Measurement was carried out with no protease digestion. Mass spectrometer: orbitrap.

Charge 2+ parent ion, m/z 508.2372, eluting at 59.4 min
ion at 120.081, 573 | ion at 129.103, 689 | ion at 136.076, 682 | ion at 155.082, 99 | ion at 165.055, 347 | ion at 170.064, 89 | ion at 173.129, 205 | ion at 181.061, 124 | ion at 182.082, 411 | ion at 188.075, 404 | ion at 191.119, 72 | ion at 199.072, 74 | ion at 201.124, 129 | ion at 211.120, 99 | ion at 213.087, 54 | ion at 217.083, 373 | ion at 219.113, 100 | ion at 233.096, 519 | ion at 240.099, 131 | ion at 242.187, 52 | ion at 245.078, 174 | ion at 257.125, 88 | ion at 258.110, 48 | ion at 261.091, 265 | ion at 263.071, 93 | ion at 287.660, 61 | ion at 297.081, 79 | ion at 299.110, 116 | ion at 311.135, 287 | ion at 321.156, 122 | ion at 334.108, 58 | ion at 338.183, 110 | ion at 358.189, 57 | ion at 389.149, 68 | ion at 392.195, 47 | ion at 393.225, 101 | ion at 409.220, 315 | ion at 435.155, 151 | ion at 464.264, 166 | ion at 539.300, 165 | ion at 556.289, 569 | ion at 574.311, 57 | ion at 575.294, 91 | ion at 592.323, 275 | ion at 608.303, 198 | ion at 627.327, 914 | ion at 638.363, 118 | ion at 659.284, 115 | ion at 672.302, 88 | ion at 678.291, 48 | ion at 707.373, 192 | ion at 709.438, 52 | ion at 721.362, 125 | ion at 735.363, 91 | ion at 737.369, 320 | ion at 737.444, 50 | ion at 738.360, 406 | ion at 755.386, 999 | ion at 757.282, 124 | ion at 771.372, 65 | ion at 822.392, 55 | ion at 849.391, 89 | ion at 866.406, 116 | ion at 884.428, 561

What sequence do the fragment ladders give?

The precursor ion at m/z 508.2372 carries charge 2+, so its neutral mass is 1014.460 Da.

In the y series, reading runs from the C-terminus and begins at water plus a proton (19.018):
y1 182.082: +163.064 = Y
y2 338.183: +156.101 = R
y3 409.220: +71.037 = A
y4 556.289: +147.069 = F
y5 627.327: +71.038 = A
y6 755.386: +128.059 = Q
y7 884.428: +129.042 = E
Mass difference, last y ion to MH+: 131.04 = M

b-ion ladder, read starting at the N-terminus, from a single proton (1.007):
b2 261.091: +260.084 = a mass that would fit E + M
b3 389.149: +128.058 = Q
b 678.291: +289.142 = a gap of unknown composition
Subtract the last b ion from the whole peptide (MH+, less water): 319.17 = a mass that would fit R + Y

Assigned peptide MEQAFARY, theoretical mass 1014.459 Da.

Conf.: 99%
Peak annotations: immonium F 120.081, immonium Y 136.076, y1 182.082, internal AF-CO 191.119, internal AF 219.113, a2 233.096, internal EQ-H2O 240.099, internal EQ 258.110, b2 261.091, y2-NH3 321.156, y2 338.183, b3 389.149, y3-NH3 392.195, y3 409.220, y4 556.289, y5 627.327, b6 678.291, y6-NH3 738.360, y6 755.386, y7 884.428